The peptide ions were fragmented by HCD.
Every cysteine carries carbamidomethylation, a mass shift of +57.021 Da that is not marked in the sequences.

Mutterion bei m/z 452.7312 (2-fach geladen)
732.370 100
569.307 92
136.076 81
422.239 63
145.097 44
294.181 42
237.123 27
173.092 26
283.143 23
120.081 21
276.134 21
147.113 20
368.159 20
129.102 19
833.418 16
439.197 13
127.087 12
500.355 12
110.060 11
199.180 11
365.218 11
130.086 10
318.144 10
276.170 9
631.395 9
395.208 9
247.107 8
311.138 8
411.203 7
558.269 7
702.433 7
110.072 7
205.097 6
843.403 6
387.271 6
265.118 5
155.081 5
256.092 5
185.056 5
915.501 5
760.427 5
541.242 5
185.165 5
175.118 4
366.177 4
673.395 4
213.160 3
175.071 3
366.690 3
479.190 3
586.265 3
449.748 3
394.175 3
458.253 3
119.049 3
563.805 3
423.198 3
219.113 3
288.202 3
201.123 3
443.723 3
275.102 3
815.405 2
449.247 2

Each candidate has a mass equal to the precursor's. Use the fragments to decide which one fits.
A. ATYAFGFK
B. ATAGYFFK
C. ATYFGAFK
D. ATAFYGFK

C, namely ATYFGAFK. Matched b and y ion counts: 7 for A, 6 for B, 9 for C and 6 for D.

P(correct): 99%
Fragment annotation: F immonium = 120.081; y1-H2O = 129.102; y1-NH3 = 130.086; Y immonium = 136.076; a2 = 145.097; y1 = 147.113; b2-H2O = 155.081; b2 = 173.092; FG internal = 205.097; AF internal = 219.113; TY-CO internal = 237.123; TY-H2O internal = 247.107; TY internal = 265.118; FGA internal = 276.134; y2-H2O = 276.170; YF-CO internal = 283.143; y2 = 294.181; YF internal = 311.138; b3-H2O = 318.144; y3 = 365.218; y6²⁺ = 366.690; YFG internal = 368.159; y4 = 422.239; YFGA internal = 439.197; precursor-H2O²⁺ = 443.723; y5 = 569.307; y6 = 732.370; y7-H2O = 815.405; y7 = 833.418